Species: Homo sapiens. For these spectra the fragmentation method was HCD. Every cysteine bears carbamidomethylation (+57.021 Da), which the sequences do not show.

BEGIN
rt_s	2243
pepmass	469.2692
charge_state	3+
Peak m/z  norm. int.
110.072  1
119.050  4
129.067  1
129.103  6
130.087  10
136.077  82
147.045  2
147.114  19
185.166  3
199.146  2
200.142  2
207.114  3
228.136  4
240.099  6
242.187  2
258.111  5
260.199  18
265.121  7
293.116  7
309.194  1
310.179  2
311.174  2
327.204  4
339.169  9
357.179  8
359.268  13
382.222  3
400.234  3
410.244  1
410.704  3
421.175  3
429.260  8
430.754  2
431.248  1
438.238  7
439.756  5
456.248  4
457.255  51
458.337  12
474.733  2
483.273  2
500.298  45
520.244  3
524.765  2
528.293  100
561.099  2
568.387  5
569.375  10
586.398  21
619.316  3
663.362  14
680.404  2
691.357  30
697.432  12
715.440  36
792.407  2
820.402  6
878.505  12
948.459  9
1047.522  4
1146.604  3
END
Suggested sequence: RVGSGAYEQVVIK (prob. 0.99)
Modified residues: none
Formula: C62H104N18O19
Monoisotopic mass: 1404.7725 Da
Precursor error: +9.4 ppm
Bonds covered: 9 of 12
Source protein: EEIG family member 2 (EEIG2, Q5T8I3)
Organism: Homo sapiens
What each peak is: 147.114 -> y1 | 260.199 -> y2 | 359.268 -> y3 | 458.337 -> y4 | 586.398 -> y5 | 715.440 -> y6 | 878.505 -> y7 | 439.756 -> y7^2 | 400.234 -> b4 | 457.255 -> b5 | 528.293 -> b6 | 691.357 -> b7 | 820.402 -> b8 | 410.704 -> b8^2 | 948.459 -> b9 | 474.733 -> b9^2 | 1047.522 -> b10 | 1146.604 -> b11 | 129.103 -> y1-18 | 130.087 -> y1-17 | 242.187 -> y2-18 | 569.375 -> y5-17 | 697.432 -> y6-18 | 430.754 -> y7-18^2 | 382.222 -> b4-18 | 429.260 -> a5 | 500.298 -> a6 | 663.362 -> a7 | 792.407 -> a8 | 129.067 -> internal GA | 199.146 -> internal VV | 200.142 -> internal QV-28 | 228.136 -> internal QV | 240.099 -> internal EQ-18 | 258.111 -> internal EQ | 265.121 -> internal YE-28 | 293.116 -> internal YE | 327.204 -> internal QVV | 339.169 -> internal EQV-18 | 357.179 -> internal EQV | 421.175 -> internal YEQ | 456.248 -> internal EQVV | 520.244 -> internal YEQV | 136.077 -> immonium Y